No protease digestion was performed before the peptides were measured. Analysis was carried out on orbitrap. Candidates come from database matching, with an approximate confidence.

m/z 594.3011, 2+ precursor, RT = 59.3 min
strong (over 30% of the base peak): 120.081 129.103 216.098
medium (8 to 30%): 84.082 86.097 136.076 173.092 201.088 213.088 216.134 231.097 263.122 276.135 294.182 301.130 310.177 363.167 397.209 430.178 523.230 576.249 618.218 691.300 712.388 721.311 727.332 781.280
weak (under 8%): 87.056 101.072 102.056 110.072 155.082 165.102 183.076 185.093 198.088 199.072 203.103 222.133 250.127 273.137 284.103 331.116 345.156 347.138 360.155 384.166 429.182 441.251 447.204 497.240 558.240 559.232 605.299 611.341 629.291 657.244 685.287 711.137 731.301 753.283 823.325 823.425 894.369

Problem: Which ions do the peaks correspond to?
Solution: 310.177 is y2 +KY | 397.209 is y3 +S | 611.341 is y5 +TI | 712.388 is y6 +T | 201.088 is b2 +EA | 823.425 is y7-17 | 183.076 is b2-18 | 102.056 is a1 | 173.092 is a2 | 84.082 is K-17 immonium | 86.097 is L/I immonium | 101.072 is Q immonium | 120.081 is F immonium | 136.076 is Y immonium

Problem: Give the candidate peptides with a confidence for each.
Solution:
1. EAFQTTISKY (99%)

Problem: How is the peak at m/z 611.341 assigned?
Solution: Peak m/z 611.341 -> y5: the last 5 residues (TISKY), charge 1+.